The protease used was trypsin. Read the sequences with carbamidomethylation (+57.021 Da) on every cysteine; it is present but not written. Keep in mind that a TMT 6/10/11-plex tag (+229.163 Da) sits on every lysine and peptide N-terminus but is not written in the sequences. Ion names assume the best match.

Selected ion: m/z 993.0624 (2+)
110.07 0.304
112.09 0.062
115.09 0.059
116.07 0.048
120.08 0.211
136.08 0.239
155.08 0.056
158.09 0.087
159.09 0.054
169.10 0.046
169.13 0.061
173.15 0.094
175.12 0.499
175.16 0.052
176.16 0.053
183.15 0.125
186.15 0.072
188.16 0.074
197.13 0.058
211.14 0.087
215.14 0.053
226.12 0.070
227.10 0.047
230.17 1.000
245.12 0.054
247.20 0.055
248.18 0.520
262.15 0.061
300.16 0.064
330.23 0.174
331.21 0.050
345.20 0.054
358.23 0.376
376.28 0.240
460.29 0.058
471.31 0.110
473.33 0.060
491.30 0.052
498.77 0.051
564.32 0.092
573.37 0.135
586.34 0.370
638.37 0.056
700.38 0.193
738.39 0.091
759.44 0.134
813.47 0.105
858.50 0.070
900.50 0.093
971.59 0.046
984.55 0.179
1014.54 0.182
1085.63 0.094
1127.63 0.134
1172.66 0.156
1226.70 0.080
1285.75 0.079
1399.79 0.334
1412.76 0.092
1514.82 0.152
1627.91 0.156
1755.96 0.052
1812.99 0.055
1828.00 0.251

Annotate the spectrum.
175.12 = y1 +R, 262.15 = y2 +S, 460.29 = y4 +VV, 573.37 = y5 +I, 759.44 = y7 +GE, 858.50 = y8 +V, 971.59 = y9 +L, 1085.63 = y10 +N, 1172.66 = y11 +S, 1285.75 = y12 +L, 1399.79 = y13 +N, 1514.82 = y14 +D, 1627.91 = y15 +L, 358.23 = b1 +Q, 471.31 = b2 +L, 586.34 = b3 +D, 700.38 = b4 +N, 813.47 = b5 +L, 900.50 = b6 +S, 1014.54 = b7 +N, 1127.63 = b8 +L, 1226.70 = b9 +V, 1412.76 = b11 +GE, 158.09 = y1-NH3, 245.12 = y2-NH3, 330.23 = a1, 984.55 = precursor-NH3^2, 300.16 = int. GEI, 112.09 = R-NH3 immonium, 230.17 = intact tag

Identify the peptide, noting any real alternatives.
QLDNLSNLVGEIVVSR
Confidence: high

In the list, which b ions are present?
b1, b2, b3, b4, b5, b6, b7, b8, b9 and b11.

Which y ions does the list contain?
y1, y2, y4, y5, y7, y8, y9, y10, y11, y12, y13, y14 and y15.